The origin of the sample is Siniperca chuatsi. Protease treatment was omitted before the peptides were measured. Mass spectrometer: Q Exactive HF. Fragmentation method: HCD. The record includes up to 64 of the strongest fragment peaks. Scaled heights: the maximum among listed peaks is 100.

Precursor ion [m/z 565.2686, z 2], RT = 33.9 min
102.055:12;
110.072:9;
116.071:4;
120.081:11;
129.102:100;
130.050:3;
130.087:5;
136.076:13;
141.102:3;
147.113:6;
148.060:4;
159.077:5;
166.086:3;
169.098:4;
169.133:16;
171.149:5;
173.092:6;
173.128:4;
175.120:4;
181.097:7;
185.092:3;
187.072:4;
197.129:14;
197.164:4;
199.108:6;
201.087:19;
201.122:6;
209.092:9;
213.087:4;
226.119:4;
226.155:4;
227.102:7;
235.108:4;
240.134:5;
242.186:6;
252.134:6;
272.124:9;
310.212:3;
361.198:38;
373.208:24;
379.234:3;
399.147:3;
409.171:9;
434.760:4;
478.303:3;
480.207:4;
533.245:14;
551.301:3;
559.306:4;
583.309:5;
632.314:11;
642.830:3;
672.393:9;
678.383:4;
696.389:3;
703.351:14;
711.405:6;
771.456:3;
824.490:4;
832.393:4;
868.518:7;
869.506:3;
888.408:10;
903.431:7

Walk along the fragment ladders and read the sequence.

The precursor is at m/z 565.2686, its charge is 2+, and its neutral mass is 1128.523 Da.

The y ions, taken from the C-terminus, build up from water plus a proton (19.018):
y1 175.120: +156.102 = R
y2 361.198: +186.078 = W
y4 533.245: +172.047 = a gap that may be D + G (this step gives no order)
y5 632.314: +99.069 = V
y6 703.351: +71.037 = A
y7 832.393: +129.042 = E
y8 903.431: +71.038 = A
Between the last y ion and the whole peptide (MH+): 226.10 = a gap that may be E + P (this step gives no order)

These singly charged ions give only part of the sequence: <gap 226.10>AEAV<gap 172.047>WR.

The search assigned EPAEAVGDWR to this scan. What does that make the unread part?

226.10 = EP (calculated 226.095)
172.047 = GD (calculated 172.048)
The peptide's calculated mass is 1128.520 Da.

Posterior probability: 0.99
Ion assignments: 102.055 -> a1+; 175.120 -> y1+; 199.108 -> a2+; 209.092 -> b2-H2O+; 227.102 -> b2+; 272.124 -> AEA internal; 361.198 -> y2+; 409.171 -> b4-H2O+; 480.207 -> b5-H2O+; 533.245 -> y4+; 632.314 -> y5+; 703.351 -> y6+; 832.393 -> y7+; 903.431 -> y8+